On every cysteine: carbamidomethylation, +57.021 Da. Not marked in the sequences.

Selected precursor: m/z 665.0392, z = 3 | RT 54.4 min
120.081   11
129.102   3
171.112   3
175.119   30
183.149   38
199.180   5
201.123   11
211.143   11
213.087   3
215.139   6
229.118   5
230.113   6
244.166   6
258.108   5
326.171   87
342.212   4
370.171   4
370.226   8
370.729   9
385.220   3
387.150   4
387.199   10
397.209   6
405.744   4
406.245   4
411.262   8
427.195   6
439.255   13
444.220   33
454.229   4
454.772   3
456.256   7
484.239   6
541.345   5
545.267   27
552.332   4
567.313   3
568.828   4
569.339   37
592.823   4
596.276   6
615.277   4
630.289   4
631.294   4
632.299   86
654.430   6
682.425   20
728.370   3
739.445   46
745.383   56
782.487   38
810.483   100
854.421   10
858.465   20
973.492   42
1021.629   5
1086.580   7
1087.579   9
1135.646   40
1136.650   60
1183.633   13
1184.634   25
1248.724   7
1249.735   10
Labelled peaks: 175.119 y1, 387.199 y3, 444.220 y4, 545.267 y5, 632.299 y6, 745.383 y7, 858.465 y8, 973.492 y9, 1086.580 y10, 1183.633 y11, 385.220 b3, 456.256 b4, 569.339 b5, 682.425 b6, 739.445 b7, 370.226 b7 2+, 810.483 b8, 405.744 b8 2+, 1135.646 b11, 1248.724 b12, 370.171 y3-NH3, 427.195 y4-NH3, 615.277 y6-NH3, 120.081 b2-NH3 2+, 541.345 a5, 654.430 a6, 782.487 a8, 171.112 internal-IG, 183.149 internal-PI-CO, 201.123 internal-IS, 211.143 internal-PI, 213.087 internal-PD, 229.118 internal-VE, 326.171 internal-PID, 397.209 internal-APID, 439.255 internal-PIDI, 406.245 b8 2+ iso1, 1087.579 y10 iso1, 1249.735 b12 iso1
Likeliest peptide: RVEALIGAPIDIISTGPDR (99%)
Molecular formula: C87H149N25O28
Calculated monoisotopic mass: 1992.1004 Da
Matched intensity: 81%
Cleavages seen: 15 of 18
Measured neutral mass: 1992.096 Da
Residues whose order the peaks leave open: R1-E3, P17-D18

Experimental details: The enzyme used for digestion was trypsin. These are HCD spectra acquired on Q Exactive Plus.